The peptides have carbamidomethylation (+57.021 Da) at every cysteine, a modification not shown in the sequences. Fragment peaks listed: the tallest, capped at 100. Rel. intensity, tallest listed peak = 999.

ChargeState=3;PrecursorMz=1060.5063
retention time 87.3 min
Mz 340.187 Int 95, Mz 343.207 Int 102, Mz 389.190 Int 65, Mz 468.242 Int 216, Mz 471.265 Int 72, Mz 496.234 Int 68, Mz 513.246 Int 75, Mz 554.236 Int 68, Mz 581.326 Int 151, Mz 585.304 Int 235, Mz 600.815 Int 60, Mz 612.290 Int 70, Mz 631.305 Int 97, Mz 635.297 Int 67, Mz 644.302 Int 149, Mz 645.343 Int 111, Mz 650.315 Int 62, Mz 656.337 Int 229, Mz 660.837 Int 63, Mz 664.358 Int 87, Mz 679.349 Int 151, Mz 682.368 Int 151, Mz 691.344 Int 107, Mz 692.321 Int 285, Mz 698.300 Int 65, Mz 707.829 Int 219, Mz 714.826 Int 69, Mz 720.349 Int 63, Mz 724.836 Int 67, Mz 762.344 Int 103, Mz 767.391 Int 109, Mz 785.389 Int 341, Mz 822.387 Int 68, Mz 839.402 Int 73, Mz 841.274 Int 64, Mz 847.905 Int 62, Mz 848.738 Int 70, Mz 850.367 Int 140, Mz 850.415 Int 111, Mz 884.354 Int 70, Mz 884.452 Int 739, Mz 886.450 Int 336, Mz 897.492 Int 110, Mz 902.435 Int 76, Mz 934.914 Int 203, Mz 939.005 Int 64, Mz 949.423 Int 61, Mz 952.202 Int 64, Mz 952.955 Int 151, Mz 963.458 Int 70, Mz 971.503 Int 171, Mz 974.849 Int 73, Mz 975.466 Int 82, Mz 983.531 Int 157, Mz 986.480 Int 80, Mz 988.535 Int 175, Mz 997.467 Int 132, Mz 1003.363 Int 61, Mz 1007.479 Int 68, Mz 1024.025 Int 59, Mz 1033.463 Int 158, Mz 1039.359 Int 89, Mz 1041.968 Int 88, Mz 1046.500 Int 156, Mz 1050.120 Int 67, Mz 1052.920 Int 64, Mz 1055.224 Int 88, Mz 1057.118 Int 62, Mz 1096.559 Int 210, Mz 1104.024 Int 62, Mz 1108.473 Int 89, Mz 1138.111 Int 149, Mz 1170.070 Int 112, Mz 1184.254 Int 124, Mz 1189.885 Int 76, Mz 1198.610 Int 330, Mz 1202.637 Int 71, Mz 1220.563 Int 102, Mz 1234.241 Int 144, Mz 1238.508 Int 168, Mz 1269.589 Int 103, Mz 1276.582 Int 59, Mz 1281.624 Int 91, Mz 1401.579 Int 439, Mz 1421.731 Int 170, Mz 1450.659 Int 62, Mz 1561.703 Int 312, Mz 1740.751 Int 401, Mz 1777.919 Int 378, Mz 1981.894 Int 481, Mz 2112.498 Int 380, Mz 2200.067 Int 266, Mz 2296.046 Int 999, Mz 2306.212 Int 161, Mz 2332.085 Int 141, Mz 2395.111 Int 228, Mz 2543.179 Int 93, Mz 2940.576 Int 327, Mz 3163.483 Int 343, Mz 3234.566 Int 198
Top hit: EGVLQYCQEMYPELQITNVVEANQPAR [90%]
Modifications: only the fixed ones
Formula: C137H215N37O46S2
Matched intensity: 39%
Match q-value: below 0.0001
Precursor neutral mass: 3178.497 Da
Order not shown by the fragments: E1-C7, Q8-M10, P12-L14, Q15-I16, T17-N18, P25-R27
Peak annotations: y3 343.207; y4 471.265; y5 585.304; y6 656.337; y7 785.389; y8 884.452; y9 983.531; y11 1198.610; y17^2 971.503; b7 850.367; b10 1238.508; b11 1401.579; b14 1740.751; b16 1981.894; b19 2296.046; b20 2395.111; y13-H2O 1421.731; internal PEL 340.187; internal PELQ 468.242; internal PELQI 581.326; internal PELQIT 682.368

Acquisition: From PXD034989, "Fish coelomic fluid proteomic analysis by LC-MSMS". The protease here was trypsin. Source instrument: timsTOF Pro.